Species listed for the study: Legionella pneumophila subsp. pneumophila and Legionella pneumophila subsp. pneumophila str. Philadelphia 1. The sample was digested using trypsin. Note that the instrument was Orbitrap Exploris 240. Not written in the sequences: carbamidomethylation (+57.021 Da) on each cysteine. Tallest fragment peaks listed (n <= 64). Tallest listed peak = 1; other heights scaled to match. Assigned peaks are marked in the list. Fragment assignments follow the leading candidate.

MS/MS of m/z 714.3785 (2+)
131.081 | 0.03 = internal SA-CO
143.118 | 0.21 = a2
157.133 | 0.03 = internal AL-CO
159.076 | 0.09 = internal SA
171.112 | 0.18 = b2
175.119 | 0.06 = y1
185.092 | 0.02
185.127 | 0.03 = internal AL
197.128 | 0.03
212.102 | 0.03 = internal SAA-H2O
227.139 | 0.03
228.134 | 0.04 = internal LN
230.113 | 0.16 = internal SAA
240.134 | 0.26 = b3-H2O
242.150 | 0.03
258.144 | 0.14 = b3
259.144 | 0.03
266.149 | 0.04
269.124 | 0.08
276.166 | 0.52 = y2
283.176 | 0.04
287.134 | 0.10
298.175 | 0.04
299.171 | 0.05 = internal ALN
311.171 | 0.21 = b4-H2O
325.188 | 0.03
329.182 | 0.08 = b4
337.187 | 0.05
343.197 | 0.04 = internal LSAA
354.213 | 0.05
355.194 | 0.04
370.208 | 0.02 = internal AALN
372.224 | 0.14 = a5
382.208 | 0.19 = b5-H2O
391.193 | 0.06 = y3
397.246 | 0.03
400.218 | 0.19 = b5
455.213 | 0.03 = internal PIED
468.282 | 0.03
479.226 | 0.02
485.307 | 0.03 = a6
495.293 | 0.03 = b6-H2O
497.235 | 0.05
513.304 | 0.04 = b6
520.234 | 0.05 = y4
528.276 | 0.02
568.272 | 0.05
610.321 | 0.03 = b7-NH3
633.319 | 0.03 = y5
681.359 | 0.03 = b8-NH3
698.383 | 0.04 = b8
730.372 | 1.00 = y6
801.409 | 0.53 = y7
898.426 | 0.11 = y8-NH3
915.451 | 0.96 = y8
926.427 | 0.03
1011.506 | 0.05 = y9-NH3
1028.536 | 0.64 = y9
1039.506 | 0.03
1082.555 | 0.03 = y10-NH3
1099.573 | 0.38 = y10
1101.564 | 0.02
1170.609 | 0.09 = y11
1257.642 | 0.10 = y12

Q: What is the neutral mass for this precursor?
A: Evaluating 2 × (m/z − 1.00728) gives 1426.742 Da.

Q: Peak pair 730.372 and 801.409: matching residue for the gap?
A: Peak-to-peak difference 71.037; matches alanine (A), residue mass 71.037.

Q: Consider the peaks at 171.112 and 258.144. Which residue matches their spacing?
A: A difference of 87.032 is observed; it matches serine (S), residue mass 87.032.

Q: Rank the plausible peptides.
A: GLSAALNAPIEDTR (0.99)